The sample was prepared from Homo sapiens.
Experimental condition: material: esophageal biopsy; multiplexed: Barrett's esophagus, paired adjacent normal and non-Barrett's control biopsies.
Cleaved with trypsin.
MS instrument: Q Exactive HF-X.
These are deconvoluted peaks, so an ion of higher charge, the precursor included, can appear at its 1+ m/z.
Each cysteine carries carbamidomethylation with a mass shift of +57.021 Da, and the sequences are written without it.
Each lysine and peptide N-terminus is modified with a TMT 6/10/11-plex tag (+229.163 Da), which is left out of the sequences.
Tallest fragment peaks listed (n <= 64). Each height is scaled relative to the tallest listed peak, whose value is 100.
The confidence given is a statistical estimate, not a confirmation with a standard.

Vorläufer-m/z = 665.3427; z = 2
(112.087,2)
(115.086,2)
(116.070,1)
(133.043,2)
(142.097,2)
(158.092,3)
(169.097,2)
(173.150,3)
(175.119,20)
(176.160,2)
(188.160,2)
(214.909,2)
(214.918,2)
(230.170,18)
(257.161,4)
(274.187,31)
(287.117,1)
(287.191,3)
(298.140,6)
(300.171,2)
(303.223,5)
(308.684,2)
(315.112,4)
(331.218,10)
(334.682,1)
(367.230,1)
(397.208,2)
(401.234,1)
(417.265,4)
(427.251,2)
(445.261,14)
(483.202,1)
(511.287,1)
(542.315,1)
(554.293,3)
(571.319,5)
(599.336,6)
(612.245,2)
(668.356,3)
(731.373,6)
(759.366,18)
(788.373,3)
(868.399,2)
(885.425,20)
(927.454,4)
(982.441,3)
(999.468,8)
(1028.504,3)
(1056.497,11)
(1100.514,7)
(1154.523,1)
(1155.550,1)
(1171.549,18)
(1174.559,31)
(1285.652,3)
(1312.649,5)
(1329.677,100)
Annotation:
1329.677 precursor
274.187 y2
175.119 y1
885.425 y8
230.170 intact tag
759.366 b5
445.261 b2
1056.497 b8
331.218 b1
999.468 y9
298.140 int. PAE
731.373 a5
599.336 b4
571.319 y5
303.223 a1
417.265 a2
315.112 int. PGC
257.161 y2-NH3
927.454 b7
158.092 y1-NH3
1028.504 a8
554.293 y5-NH3
982.441 y9-NH3
788.373 y7
169.097 int. PA
133.043 imm C(cam)
868.399 y8-NH3
112.087 imm R-NH3
427.251 b2-H2O
397.208 int. PAEV
612.245 int. PGCPAE
542.315 b3
483.202 int. PGCPA
What it could be:
1. TNPGCPAEVR	almost certain
Mods: only the fixed ones
Formula: C52[13C]4H93N16[15N]O18S
Share of listed intensity explained: 77%
Cleavages seen: 8 of 9
Organism: Homo sapiens
Neutral mass: 1328.671 Da
Order not fixed by the main ion series: P6-A7